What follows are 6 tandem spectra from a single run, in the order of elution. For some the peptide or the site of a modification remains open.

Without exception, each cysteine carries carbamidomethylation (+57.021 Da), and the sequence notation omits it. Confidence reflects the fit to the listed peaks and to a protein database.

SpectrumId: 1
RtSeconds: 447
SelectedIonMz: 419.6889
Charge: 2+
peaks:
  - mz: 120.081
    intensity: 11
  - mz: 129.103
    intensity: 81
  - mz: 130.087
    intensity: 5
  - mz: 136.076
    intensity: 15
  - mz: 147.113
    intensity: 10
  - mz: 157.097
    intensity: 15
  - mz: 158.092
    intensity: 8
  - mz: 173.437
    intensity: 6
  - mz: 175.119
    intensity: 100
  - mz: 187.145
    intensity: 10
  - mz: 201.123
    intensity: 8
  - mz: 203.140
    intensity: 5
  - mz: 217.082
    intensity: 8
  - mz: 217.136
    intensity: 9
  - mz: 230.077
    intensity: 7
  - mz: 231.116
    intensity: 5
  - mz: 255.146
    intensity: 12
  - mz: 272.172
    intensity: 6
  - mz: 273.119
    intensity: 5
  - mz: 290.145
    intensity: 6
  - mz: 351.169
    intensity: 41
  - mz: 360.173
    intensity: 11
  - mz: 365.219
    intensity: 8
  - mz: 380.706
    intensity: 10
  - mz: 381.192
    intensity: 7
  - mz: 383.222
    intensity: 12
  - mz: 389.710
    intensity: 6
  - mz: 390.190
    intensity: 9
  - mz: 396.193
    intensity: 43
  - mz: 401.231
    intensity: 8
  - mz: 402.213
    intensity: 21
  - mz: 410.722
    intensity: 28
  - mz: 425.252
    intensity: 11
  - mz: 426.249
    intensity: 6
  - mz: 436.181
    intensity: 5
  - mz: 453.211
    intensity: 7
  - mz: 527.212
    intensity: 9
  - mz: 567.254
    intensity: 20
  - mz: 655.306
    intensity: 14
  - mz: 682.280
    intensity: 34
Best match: GVDNYDR
Reliability: 90%
Mass error: +1.8 ppm | Bond coverage: 5 of 6
Annotation:
y1 175.119
a2 129.103
y5 682.280
y4 567.254
immonium Y 136.076
b2 157.097
y1-NH3 158.092
y3 453.211
DN internal 230.077
y2 290.145
y3-NH3 436.181
y2-NH3 273.119

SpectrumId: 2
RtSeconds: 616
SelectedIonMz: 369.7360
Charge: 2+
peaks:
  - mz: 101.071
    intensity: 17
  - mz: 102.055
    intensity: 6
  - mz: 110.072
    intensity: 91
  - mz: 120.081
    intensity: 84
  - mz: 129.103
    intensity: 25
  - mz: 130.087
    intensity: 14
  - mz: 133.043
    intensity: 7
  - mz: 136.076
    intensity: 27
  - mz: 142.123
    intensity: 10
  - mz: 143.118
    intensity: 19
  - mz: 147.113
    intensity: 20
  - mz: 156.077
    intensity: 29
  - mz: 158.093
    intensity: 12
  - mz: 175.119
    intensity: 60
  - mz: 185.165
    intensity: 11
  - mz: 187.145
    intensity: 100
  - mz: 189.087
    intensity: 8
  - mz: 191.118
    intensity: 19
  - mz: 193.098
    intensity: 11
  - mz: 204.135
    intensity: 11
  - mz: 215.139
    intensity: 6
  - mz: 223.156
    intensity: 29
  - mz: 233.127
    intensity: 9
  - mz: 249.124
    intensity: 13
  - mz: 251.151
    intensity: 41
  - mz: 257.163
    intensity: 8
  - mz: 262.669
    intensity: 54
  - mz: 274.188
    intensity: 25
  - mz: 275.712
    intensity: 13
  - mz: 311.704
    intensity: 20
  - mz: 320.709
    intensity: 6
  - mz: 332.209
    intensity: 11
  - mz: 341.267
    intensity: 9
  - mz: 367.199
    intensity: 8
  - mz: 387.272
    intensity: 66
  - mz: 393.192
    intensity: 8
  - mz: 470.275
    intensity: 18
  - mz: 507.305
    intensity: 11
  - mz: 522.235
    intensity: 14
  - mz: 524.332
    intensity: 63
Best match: unidentified

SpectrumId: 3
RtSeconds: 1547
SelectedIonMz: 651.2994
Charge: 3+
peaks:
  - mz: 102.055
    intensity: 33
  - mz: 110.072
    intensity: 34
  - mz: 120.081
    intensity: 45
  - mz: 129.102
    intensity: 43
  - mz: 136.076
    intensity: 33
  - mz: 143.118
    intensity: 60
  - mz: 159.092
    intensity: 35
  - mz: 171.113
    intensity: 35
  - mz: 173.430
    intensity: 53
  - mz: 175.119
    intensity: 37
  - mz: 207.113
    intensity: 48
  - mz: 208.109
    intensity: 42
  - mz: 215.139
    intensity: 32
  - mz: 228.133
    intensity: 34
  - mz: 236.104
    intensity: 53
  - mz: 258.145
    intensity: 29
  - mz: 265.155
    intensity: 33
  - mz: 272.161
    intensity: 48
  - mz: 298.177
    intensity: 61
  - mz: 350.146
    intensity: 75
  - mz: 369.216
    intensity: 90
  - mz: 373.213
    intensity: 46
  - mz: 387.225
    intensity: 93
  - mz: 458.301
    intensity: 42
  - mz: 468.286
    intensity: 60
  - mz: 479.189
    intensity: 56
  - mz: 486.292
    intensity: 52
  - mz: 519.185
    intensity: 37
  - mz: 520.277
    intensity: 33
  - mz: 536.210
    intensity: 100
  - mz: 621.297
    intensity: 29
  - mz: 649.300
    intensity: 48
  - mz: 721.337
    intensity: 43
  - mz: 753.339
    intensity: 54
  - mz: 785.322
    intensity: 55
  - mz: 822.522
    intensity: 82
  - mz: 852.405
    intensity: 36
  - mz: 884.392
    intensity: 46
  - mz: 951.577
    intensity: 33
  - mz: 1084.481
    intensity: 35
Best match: LNVCKEEEDWEMIEK
Reliability: 60%
Annotation:
y1-H2O 129.102
immonium W 159.092
b2 228.133
immonium E 102.055
y4 520.277
y2-H2O 258.145

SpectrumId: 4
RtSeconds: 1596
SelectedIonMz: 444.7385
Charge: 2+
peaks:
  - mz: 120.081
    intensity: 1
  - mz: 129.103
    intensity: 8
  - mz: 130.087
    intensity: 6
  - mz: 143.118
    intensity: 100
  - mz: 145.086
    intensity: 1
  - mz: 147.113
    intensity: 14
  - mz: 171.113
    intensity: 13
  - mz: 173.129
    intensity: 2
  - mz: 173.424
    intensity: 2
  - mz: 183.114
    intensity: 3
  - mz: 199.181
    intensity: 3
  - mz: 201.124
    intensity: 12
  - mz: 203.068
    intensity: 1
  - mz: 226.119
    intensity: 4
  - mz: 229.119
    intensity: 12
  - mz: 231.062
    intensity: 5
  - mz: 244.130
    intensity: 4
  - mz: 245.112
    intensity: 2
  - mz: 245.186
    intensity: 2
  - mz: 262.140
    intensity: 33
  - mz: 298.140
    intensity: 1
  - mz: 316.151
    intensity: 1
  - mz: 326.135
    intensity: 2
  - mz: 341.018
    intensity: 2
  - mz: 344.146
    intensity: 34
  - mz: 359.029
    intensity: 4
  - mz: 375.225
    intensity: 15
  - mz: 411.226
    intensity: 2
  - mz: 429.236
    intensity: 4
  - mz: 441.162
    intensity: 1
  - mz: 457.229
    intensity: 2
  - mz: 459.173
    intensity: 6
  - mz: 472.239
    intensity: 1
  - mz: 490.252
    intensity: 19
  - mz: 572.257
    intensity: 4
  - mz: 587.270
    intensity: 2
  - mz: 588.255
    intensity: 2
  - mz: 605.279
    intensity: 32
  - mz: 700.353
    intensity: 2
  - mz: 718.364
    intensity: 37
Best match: no confident match

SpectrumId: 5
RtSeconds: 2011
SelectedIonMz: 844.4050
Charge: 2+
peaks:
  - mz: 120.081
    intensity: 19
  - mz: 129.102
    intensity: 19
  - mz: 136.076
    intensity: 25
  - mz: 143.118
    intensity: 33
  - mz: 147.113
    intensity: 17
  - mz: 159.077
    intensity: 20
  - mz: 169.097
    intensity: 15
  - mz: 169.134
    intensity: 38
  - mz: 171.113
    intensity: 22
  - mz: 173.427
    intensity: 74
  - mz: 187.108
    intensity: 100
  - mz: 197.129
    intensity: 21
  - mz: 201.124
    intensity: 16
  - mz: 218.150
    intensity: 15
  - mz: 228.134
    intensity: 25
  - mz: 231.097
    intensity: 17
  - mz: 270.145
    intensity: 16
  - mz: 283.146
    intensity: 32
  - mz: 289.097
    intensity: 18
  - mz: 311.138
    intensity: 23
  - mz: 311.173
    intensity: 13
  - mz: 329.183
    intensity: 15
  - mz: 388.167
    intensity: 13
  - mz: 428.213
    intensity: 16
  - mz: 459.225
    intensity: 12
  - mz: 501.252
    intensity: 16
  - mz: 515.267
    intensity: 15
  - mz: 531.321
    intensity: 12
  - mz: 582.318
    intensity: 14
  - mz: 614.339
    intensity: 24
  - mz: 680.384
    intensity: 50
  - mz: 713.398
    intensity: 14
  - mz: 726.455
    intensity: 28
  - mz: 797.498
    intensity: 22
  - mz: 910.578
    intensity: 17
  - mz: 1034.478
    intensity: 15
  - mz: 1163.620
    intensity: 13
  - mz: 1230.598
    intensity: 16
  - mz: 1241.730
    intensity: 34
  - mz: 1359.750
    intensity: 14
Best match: YFFPVEELESGNTR
Reliability: 60%
Annotation:
a2 283.146
immonium Y 136.076
b2 311.138
immonium F 120.081
y11 1230.598
y9 1034.478

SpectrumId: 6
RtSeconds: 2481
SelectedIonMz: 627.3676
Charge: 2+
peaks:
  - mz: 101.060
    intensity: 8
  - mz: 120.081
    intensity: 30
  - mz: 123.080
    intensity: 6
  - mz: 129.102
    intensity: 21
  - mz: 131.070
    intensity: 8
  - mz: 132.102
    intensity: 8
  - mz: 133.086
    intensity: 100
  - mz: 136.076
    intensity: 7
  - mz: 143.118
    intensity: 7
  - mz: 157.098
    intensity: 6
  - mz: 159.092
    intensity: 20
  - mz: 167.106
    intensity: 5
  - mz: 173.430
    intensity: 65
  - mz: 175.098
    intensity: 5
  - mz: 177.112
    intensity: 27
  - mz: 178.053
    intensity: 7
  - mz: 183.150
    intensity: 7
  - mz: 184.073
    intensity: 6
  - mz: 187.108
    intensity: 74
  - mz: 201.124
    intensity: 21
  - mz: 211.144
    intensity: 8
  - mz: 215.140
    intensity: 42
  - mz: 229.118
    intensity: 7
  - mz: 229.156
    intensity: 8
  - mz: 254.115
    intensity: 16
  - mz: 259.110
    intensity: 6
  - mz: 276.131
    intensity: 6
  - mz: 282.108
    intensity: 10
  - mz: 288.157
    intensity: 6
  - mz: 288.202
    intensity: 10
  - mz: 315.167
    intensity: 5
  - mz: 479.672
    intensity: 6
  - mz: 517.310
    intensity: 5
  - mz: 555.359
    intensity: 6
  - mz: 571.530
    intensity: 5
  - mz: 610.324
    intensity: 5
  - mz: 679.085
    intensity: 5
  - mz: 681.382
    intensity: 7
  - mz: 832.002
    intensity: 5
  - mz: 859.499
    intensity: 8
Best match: none found

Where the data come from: Biological source: Arabidopsis thaliana. Anti-FLAG affinity purification of Pol V from T87 cells, anion exchange, filter-aided urea/IAA processing, trypsin digestion; C18 nanoLC 60 min gradient, Q Exactive data-dependent top 10 HCD. The sample: strain: T87 cell line; material: cultured cells; genotype: stably expressing 3xFLAG-10xHis-NRPE1 and GFP; extract: anti-FLAG affinity purified Pol V complex; medium: JPL3 medium. The peptides result from digestion with trypsin. The measurements used Q Exactive as the mass spectrometer and HCD for fragmentation.